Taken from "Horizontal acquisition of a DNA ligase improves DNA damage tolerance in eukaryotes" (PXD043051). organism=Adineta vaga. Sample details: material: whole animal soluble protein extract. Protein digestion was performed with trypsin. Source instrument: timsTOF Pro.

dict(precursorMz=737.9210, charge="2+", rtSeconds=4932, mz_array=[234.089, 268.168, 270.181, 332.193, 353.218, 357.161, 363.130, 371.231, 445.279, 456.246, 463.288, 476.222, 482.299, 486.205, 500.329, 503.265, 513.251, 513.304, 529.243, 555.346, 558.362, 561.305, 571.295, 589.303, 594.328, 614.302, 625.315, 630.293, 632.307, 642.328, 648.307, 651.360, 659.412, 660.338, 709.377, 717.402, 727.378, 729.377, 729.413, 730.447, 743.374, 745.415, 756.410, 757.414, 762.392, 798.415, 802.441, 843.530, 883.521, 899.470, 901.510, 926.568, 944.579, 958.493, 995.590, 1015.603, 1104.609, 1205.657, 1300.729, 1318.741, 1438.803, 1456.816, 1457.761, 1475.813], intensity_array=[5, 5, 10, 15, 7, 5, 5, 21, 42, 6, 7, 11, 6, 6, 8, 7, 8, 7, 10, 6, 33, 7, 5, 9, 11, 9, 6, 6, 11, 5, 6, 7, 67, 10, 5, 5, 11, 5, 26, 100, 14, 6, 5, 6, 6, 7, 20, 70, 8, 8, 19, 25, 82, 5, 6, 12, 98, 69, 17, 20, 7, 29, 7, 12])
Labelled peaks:
- y3 +NAK, 332.193
- y4 +L, 445.279
- y5 +I, 558.362
- y6 +T, 659.412
- y7 +A, 730.447
- y8 +L, 843.530
- y9 +T, 944.579
- y10 +C(cam), 1104.609
- y11 +T, 1205.657
- y12 +L, 1318.741
- b3 +GVL, 270.181
- b4 +T, 371.231
- b6 +C(cam)T, 632.307
- y9-H2O, 926.568
- y11-H2O++, 594.328
- y12-H2O, 1300.729
- y12-NH3++, 651.360
- b4-H2O, 353.218
- b5-H2O, 513.251
- b6-H2O, 614.302
- b7-H2O, 727.378
- b8-H2O, 798.415
- b9-H2O, 899.470
- prec-NH3++, 729.413
- internal LTC(cam)T, 476.222
Best match: GVLTC(cam)TLATILNAK, 0.95
Modifications: carbamidomethylation on C5
Elemental formula: C64H115N17O20S
Error: +3.4 ppm
Neutral mass: 1473.827 Da
Stretches of unproven order: G1-V2, N12-K14